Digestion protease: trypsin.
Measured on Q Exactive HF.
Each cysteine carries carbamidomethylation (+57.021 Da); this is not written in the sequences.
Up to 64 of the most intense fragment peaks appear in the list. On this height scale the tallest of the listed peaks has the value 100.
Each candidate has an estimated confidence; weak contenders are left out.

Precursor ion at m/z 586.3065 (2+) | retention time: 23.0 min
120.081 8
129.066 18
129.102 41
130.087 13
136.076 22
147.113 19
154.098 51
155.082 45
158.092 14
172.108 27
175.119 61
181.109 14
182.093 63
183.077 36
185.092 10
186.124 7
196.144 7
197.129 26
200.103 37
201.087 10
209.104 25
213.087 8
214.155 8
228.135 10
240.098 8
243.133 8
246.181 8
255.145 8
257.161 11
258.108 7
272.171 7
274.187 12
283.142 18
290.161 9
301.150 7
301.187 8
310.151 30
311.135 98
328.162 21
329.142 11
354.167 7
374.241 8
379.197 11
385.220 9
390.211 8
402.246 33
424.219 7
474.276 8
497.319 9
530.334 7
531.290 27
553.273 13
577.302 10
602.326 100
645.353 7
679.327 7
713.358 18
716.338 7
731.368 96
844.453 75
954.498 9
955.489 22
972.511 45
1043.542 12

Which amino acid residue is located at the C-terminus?
Arginine [R].

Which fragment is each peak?
- y1-NH3, 158.092
- a2, 172.108
- y1, 175.119
- b2-H2O, 182.093
- b2-NH3, 183.077
- b2, 200.103
- internal EA, 201.087
- internal QV, 228.135
- internal EQ-H2O, 240.098
- internal LE, 243.133
- y2-NH3, 257.161
- internal EQ, 258.108
- y2, 274.187
- b3-H2O, 310.151
- b3-NH3, 311.135
- b3, 328.162
- y3-NH3, 385.220
- y3, 402.246
- b4-NH3, 424.219
- y4, 531.290
- p-H2O++, 577.302
- y5, 602.326
- y6-H2O, 713.358
- y6, 731.368
- y7, 844.453
- y8-H2O, 954.498
- y8-NH3, 955.489
- y8, 972.511
- y9, 1043.542

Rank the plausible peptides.
QAQLEAEQVR
ID confidence: 99%
Competing matches: none

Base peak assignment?
m/z 602.326 is labelled y5, which refers to the last 5 residues (AEQVR), charge 1+.